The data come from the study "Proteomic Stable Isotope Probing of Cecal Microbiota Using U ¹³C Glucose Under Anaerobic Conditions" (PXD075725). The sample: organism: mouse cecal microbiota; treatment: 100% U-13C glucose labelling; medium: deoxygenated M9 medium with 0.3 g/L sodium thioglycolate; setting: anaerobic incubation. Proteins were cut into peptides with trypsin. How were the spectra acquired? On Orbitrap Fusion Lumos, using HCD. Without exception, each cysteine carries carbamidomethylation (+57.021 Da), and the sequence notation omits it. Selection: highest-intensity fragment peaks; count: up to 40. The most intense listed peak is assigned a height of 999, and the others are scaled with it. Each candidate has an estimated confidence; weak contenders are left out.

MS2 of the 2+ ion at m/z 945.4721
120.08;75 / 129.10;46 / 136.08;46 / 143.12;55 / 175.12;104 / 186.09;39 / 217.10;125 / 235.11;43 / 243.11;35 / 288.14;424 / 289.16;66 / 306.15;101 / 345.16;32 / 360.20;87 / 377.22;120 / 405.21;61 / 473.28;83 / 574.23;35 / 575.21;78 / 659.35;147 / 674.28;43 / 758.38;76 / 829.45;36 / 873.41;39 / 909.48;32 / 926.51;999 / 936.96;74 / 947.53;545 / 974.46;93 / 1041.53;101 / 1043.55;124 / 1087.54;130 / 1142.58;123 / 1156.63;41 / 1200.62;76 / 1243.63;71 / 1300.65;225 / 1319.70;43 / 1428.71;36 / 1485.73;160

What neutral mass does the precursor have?
It comes to 1888.930 Da, via (m/z − 1.00728) × 2.

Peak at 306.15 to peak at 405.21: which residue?
The interval measures 99.06 and matches valine (V), residue mass 99.07.

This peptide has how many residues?
19 residues.

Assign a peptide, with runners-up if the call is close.
FSAVGQGTTDPGLGELANR (confidence 99%)

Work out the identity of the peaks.
120.08 immonium F | 175.12 y1 | 186.09 int. GQ | 217.10 b2-H2O | 235.11 b2 | 243.11 int. GQG | 288.14 b3-H2O | 289.16 y2 | 306.15 b3 | 360.20 y3 | 377.22 a4 | 405.21 b4 | 473.28 y4 | 659.35 y6 | 829.45 y8 | 909.48 y9-NH3 | 926.51 y9 | 936.96 prec-NH3²⁺ | 1041.53 y10 | 1142.58 y11 | 1243.63 y12 | 1300.65 y13 | 1428.71 y14 | 1485.73 y15